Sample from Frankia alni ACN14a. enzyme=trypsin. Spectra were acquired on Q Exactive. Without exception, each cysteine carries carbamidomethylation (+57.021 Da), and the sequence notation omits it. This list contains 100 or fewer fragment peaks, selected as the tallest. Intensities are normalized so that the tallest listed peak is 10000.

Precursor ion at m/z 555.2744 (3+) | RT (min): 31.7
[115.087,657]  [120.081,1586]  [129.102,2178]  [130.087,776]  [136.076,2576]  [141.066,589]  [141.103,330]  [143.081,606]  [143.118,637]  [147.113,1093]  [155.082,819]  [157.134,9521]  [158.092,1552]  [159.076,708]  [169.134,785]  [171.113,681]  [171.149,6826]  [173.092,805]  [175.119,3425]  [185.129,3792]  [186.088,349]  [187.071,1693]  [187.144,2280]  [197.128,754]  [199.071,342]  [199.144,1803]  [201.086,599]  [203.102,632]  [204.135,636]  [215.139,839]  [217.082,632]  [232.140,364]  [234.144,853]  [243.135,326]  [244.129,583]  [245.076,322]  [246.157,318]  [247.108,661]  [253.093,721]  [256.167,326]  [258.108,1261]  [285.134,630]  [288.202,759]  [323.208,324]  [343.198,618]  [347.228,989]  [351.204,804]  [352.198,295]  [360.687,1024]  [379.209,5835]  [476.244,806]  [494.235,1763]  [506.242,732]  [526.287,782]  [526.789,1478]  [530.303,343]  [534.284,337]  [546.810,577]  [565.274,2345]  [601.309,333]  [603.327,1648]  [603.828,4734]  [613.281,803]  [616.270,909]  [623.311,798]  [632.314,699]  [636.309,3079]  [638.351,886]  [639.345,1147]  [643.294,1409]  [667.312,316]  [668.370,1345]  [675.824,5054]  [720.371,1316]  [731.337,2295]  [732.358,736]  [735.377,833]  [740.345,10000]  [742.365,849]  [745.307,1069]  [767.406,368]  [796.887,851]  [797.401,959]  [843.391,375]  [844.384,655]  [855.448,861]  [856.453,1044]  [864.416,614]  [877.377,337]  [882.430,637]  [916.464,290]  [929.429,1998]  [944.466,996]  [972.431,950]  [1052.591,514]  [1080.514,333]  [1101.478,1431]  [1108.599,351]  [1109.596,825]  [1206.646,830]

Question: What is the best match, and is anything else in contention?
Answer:
* ALESQRDEVAADFGR 0.99

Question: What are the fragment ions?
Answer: y1 (175.119), y2 (232.140), y3 (379.209), y4 (494.235), y5 (565.274), y6 (636.309), y7 (735.377), y8 (864.416), y11 2+ (632.314), y12 2+ (675.824), y13 2+ (740.345), y14 2+ (796.887), b2 (185.129), b8 (929.429), y1-NH3 (158.092), y12-NH3 2+ (667.312), y13-H2O 2+ (731.337), b9-NH3 2+ (506.242), a2 (157.134), internal AA-CO (115.087), internal AA (143.081), internal VA-CO (143.118), internal AD-CO (159.076), internal VA (171.113), internal AD (187.071), internal ES-H2O (199.071), internal LE-CO (215.139), internal ES (217.082), internal LE (243.135), internal DE (245.076), internal AAD (258.108), imm. F (120.081)
Further peaks fit a co-eluting peptide: VVGEAPGPVLVHCAAGK (3+), giving y1 (147.113), b2 (199.144), y2 (204.135), b3 (256.167), y6 (643.294), y7 (742.365), y8 (855.448), y11 (1108.599)